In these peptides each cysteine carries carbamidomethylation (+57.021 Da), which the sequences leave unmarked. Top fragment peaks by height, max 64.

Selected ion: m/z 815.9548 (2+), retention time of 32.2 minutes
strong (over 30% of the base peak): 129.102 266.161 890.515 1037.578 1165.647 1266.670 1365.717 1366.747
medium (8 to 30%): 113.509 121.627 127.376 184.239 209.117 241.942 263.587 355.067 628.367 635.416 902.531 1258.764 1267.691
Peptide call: HKVTQFYVAPTALR
Conf.: very likely
Chemical formula: C76H119N21O19; Theoretical neutral mass: 1629.8991 Da; Error: -2.5 ppm; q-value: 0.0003; Taxon: Aspergillus brasiliensis; Precursor neutral mass: 1629.895 Da; Order not fixed by the main ion series: H1-K2, Y7-V8, A9-R14
Fragment assignments:
1266.67 y11
1037.58 y9
890.52 y8
266.16 b2
1165.65 y10
628.37 y6

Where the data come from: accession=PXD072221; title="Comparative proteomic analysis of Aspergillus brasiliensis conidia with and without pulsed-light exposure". The sample under study is from Aspergillus brasiliensis CBS 101740. Experimental condition: strain: CBS 101740; material: conidia; treatment: untreated control; dose: 0 J/cm2. Enzymatic digestion was performed using trypsin. Recorded on Q Exactive HF.